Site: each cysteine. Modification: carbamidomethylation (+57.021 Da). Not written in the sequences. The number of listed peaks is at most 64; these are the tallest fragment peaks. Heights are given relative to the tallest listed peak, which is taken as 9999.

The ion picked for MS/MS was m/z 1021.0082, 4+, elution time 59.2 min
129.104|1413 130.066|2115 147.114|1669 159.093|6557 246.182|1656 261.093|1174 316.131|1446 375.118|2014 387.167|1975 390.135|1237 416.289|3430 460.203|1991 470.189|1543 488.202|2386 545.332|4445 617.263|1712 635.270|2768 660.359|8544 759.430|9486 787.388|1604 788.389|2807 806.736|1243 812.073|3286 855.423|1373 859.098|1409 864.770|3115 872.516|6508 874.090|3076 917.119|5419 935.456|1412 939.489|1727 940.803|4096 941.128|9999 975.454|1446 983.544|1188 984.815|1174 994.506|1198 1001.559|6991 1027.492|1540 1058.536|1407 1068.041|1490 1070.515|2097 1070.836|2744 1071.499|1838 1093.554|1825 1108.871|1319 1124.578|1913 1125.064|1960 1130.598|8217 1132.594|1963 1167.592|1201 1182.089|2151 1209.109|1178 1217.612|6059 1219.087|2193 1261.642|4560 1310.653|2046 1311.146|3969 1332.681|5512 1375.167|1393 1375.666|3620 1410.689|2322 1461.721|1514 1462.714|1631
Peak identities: 129.104: y(1)-H2O, 147.114: y(1), 159.093: imm(W), 246.182: y(2), 261.093: int(ME), 316.131: int(WE), 375.118: b(4), 387.167: int(AWE), 390.135: int(MEE), 416.289: y(4), 470.189: b(5)-H2O, 488.202: b(5), 545.332: y(5), 617.263: b(6)-H2O, 635.270: b(6), 660.359: y(6), 759.430: y(7), 787.388: b(15)²⁺, 788.389: b(23)³⁺, 812.073: b(24)³⁺, 872.516: y(8), 874.090: b(25)³⁺, 917.119: b(26)³⁺, 935.456: b(19)-NH3²⁺, 940.803: b(27)³⁺, 975.454: b(9), 983.544: y(9)-H2O, 994.506: b(20)²⁺, 1001.559: y(9), 1027.492: b(29)³⁺, 1068.041: b(21)²⁺, 1070.515: b(30)³⁺, 1124.578: b(22)²⁺, 1125.064: y(20)-NH3²⁺, 1130.598: y(10), 1182.089: b(23)²⁺, 1209.109: b(24)-NH3²⁺, 1217.612: b(24)²⁺, 1261.642: y(11), 1310.653: b(25)²⁺, 1311.146: b(25)²⁺ 13C, 1332.681: y(12), 1375.167: b(26)²⁺, 1375.666: b(26)²⁺ 13C, 1410.689: b(27)²⁺, 1461.721: y(13), 1462.714: y(13) 13C
Best candidate: SGDDLFPKDDKGNAIGGKATFLDAWEAMEELVDEGLVK, 99%
Mods: none
Explained intensity: 79%
Bonds covered: 22 of 37
Species: Homo sapiens
Residues whose order the peaks leave open: S1-D4, P7-D9, D10-I15, G16-T20, G35-L36

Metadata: Biological source: Homo sapiens. Digest: trypsin. The fragmentation method was HCD.